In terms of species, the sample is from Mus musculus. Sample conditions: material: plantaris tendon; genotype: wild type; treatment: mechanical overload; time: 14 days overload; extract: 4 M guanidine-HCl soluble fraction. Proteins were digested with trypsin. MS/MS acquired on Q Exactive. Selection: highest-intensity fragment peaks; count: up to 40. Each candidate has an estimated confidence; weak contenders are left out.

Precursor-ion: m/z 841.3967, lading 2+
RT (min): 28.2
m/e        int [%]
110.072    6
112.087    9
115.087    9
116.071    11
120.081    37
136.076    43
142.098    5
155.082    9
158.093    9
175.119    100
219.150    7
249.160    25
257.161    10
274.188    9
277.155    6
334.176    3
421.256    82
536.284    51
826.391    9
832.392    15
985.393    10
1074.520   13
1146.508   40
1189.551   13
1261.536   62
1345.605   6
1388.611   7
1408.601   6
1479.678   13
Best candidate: LYGPSSVSFADDFVR and a sodium ion in place of a proton (+21.982 Da), position not fixed by the fragments (40%); or something unlisted (60%)
Precursor neutral mass: 1680.779 Da
Fragment ions: immonium R-NH3 (112.09); immonium F (120.08); immonium Y (136.08); internal-GP (155.08); y1-NH3 (158.09); y1 (175.12); a2 (249.16); y2-NH3 (257.16); y2 (274.19); b2 (277.16); b3 (334.18); y3 (421.26); y4 (536.28); prec-H2O^2 (832.39); b11 (1146.51); b12 (1261.54); y13-NH3 (1388.61); b13 (1408.60)